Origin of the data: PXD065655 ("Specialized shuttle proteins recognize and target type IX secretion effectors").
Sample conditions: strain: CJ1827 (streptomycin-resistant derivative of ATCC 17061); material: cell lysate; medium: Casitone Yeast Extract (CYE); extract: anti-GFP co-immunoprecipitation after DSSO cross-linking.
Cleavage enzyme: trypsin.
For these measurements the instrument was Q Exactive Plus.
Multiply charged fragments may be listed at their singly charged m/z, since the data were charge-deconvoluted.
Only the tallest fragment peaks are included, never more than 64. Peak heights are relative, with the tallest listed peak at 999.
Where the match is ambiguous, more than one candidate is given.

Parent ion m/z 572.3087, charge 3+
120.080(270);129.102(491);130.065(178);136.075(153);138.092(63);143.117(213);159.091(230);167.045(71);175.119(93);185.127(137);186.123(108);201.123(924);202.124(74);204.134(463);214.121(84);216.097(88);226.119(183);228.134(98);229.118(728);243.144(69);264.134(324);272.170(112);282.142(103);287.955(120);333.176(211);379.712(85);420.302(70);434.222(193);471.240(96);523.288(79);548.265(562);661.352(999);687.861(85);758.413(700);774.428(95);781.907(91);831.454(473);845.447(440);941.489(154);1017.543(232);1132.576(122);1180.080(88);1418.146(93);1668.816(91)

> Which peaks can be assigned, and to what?
204.13: y2
333.18: y3
434.22: y4
548.27: y5
661.35: y6
774.43: y7
831.45: y8
1017.54: y9
229.12: b2
941.49: b8
471.24: b8^2
129.10: y1-18
186.12: y2-18
201.12: a2
216.10: internal-NT
228.13: internal-LN
243.14: internal-NK
159.09: Imm-W

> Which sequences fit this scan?
1) VELNKNWGIINTEGK (0.99)

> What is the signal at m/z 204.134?
The ion y2 gives the peak at m/z 204.134; it corresponds to the last 2 residues (GK), charge 1+.

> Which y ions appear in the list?
y2, y3, y4, y5, y6, y7, y8 and y9.

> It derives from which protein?
WG containing repeat-containing protein (SAMN05444388_101841, A0A1M5HFM2), residues 160 to 174.

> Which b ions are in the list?
b2 and b8.